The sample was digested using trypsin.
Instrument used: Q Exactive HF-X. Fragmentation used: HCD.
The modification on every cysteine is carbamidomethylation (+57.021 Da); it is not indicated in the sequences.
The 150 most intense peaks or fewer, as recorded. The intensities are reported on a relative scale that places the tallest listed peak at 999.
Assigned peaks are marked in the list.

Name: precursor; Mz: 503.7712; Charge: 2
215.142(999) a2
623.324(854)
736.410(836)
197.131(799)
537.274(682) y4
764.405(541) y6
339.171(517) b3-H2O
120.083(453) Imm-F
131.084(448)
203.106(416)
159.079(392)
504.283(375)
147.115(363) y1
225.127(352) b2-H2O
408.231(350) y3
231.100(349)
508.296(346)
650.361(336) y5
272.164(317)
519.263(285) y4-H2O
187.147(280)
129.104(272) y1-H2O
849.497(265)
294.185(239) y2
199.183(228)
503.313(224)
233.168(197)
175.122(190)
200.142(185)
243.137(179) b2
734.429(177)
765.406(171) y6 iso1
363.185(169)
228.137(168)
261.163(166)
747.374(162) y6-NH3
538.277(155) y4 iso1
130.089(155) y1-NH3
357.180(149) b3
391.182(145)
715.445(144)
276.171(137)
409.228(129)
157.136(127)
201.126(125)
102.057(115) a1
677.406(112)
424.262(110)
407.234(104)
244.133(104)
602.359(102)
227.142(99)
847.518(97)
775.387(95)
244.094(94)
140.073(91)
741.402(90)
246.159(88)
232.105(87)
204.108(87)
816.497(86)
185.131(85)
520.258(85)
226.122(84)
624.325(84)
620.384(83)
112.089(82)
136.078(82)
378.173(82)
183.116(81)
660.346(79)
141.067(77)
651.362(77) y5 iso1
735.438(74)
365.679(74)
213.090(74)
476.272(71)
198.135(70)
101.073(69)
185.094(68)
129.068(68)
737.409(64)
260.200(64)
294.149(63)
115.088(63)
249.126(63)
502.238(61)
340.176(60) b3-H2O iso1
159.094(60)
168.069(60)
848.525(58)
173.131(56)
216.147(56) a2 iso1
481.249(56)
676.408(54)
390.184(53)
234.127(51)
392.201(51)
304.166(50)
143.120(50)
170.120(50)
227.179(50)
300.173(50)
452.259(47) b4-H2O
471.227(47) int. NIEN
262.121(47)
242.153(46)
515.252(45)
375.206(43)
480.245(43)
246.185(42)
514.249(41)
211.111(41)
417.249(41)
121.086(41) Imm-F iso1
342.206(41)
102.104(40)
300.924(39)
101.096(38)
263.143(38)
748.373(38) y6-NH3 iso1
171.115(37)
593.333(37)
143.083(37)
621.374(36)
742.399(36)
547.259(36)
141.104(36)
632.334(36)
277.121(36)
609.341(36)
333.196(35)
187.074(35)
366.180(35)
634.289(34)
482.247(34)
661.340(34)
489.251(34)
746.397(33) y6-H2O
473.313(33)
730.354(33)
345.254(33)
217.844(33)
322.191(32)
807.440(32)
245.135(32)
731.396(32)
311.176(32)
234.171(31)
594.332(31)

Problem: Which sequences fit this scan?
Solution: ELNIENFK - secure
Further peaks fit a co-eluting peptide: SALNFQVVK, 2+, precursor 503.30. Ions: b2 = 159.079; y2 = 246.185; b3 = 272.164; y3 = 345.254; y4 = 473.313; y5 = 620.384; b6 = 661.340; y6 = 734.429; y7 = 847.518